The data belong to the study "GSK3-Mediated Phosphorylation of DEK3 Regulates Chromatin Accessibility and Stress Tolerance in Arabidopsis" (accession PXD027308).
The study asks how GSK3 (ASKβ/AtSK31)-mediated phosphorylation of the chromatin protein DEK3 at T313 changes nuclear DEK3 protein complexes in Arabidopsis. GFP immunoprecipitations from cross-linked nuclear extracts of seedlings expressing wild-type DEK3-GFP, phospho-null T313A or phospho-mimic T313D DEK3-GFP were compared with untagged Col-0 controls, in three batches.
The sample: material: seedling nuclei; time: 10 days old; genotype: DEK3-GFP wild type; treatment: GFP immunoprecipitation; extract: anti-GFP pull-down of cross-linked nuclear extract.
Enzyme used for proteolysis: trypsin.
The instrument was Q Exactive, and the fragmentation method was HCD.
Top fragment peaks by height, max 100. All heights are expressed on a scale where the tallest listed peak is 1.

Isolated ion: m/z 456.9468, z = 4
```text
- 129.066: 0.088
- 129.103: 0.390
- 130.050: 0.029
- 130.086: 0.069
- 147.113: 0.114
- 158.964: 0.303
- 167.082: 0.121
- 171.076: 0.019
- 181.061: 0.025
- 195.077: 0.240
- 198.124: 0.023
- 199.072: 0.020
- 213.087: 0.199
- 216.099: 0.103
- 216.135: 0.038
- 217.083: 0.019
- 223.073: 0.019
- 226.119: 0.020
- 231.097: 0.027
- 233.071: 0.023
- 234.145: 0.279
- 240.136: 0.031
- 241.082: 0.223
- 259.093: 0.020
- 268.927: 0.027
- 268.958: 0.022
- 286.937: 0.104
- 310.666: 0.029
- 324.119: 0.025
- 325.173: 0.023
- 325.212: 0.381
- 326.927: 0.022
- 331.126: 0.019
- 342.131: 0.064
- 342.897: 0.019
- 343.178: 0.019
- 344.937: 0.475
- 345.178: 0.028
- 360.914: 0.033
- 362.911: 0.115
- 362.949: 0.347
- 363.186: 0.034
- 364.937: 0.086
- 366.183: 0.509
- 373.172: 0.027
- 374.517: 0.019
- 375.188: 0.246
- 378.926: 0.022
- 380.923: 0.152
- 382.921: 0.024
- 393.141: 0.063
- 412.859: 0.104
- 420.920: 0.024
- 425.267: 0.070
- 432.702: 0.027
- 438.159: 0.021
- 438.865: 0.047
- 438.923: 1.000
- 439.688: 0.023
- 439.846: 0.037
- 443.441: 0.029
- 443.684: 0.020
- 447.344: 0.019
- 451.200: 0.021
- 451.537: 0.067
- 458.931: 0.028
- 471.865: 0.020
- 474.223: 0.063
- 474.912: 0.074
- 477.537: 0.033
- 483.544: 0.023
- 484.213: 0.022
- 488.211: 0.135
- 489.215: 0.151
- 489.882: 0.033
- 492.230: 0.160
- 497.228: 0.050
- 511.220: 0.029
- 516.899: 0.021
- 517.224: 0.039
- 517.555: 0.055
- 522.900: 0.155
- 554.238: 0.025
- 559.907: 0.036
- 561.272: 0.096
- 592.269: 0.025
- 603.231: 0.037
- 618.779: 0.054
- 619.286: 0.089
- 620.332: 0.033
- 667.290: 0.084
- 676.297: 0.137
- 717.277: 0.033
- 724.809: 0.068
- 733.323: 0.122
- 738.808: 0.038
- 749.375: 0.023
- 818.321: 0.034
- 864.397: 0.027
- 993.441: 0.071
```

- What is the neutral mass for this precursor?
  1823.758 Da, calculated as (m/z − 1.00728) × 4.

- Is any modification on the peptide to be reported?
  No modifications to list.

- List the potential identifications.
  EETNDDKEDEKEESK - secure, 99%

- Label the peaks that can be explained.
  y1 147.113
y2 234.145
y3 363.186
y4 492.230
y5 620.332
y5++ 310.666
y6 749.375
y6++ 375.188
y7 864.397
y7++ 432.702
y8 993.441
y8++ 497.228
y9++ 561.272
y9+++ 374.517
y10++ 618.779
y10+++ 412.859
y11++ 676.297
y11+++ 451.200
y12++ 733.323
y12+++ 489.215
y13+++ 522.900
b2 259.093
b10++ 603.231
y1-H2O 129.103
y1-NH3 130.086
y2-H2O 216.135
y3-H2O 345.178
y4-H2O 474.223
y6-H2O++ 366.183
y8-H2O++ 488.211
y11-H2O++ 667.290
y12-NH3++ 724.809
b2-H2O 241.082
b3-H2O 342.131
a2 231.097
TND internal 331.126
DKE internal 373.172

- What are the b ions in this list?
  b2 and b10.